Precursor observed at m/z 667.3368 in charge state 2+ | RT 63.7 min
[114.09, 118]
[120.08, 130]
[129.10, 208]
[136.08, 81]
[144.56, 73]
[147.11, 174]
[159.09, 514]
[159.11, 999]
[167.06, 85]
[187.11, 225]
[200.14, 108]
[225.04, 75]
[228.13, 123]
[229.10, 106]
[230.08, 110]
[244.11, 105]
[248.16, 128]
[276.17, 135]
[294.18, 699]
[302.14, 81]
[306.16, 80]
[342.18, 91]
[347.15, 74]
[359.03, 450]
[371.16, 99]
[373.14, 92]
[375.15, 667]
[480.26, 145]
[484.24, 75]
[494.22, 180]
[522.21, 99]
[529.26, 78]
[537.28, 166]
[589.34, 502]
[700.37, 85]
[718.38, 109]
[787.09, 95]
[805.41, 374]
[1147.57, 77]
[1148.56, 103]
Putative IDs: {"SVDNLSEPMLTK": "99%"}
PTMs: none
Molecular formula: C56H96N14O21S
Explained intensity: 40%
Source protein: Complement component C8 gamma chain (CO8G, E6ZIH6)
Position in protein: 156-167
Protein's organism: Dicentrarchus labrax
Observed mass: 1332.659 Da
Peak identities: 147.11 -> y1 +K; 248.16 -> y2 +T; 589.34 -> y5 +PML; 718.38 -> y6 +E; 805.41 -> y7 +S; 1147.57 -> y10 +DNL; 187.11 -> b2 +SV; 302.14 -> b3 +D; 529.26 -> b5 +NL; 129.10 -> y1-H2O; 700.37 -> y6-H2O; 159.11 -> a2; 342.18 -> internal-PML

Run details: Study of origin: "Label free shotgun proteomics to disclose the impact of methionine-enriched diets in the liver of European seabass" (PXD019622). The origin of the sample is Dicentrarchus labrax. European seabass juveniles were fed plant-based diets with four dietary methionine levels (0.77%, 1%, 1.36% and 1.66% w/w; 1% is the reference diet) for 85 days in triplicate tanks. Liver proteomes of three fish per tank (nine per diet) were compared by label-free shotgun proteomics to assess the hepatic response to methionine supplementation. The sample: material: liver; time: 85 days of feeding. The proteins had been digested by trypsin. The data come from Q Exactive.